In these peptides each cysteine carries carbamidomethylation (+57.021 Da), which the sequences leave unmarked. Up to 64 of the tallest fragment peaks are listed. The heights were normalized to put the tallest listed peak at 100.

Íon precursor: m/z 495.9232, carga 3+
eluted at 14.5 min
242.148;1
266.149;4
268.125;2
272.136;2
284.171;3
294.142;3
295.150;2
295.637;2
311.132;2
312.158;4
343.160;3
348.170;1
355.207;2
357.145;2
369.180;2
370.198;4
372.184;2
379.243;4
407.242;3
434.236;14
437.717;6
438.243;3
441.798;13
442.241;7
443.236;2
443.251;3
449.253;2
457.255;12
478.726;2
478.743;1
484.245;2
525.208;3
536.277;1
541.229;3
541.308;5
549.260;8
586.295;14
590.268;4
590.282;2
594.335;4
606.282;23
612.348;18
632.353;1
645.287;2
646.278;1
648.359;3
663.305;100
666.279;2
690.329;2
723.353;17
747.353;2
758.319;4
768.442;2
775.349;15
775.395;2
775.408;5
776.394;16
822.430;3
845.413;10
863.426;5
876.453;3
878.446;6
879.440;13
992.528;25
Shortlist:
1) HLHSDQGVAVSAHK: 0.99
PTMs: none
Formula: C63H100N22O20
Source protein: Putative aldolase class 2 protein CC_1201 (CC_1201, Q9A8Z4)
Location: 114-127
Peptide ends: one end was not made by the enzyme
Identified fragments: y2 284.171; b5^2+ 295.637; y3 355.207; b3-H2O 370.198; b8^2+ 437.717; y4 442.241; y5 541.308; b5 590.268; y6-H2O 594.335; y6 612.348; a7 747.353; b7-NH3 758.319; y8 768.442; b7 775.349

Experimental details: The sample was prepared from Caulobacter vibrioides NA1000. The sample: strain: NA1000; material: whole cells. Proteins were subjected to digestion with trypsin. The instrument in this experiment was timsTOF Pro.